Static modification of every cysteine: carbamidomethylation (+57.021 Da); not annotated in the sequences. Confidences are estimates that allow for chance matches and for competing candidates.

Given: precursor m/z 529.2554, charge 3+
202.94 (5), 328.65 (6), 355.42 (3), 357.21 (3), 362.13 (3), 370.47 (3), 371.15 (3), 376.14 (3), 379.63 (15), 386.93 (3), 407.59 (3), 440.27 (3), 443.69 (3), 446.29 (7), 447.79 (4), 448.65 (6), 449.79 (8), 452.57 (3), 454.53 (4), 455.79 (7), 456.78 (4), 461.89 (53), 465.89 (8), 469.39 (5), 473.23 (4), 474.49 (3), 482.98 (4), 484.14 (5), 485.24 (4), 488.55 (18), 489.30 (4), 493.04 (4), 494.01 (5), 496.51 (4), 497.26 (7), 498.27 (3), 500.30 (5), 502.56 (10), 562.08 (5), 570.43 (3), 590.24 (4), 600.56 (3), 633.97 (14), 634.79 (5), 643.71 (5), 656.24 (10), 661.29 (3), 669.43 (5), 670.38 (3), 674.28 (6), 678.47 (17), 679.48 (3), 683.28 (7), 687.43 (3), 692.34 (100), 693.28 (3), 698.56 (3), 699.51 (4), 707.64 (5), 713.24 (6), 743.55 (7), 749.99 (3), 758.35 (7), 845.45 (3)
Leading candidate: SDPYHATTGPLS[Formyl]PSK
Estimated probability: 0.40
Competing matches: SDPYHATTGPLSPS[Formyl]K (confidence 0.40); SDPYHATTGPLSPSK[Formyl] (confidence 0.05)
Localization is not certain.
Measured neutral mass: 1584.744 Da
Fragment assignments for the first candidate: {"692.34": "y(13)^2", "461.89": "y(13)^3", "656.24": "y(6)", "713.24": "y(7)", "202.94": "b(2)"}

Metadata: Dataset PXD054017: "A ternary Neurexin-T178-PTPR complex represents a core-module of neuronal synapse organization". The study's record names Mus musculus and Rattus norvegicus. Sample conditions: material: brain membrane fraction; treatment: affinity purification with anti-TAFA1; method: Orbitrap Elite, CID top10. Protease for the digest: trypsin. The fragments were produced by CID. Fragment tolerance: 0.5 m/z.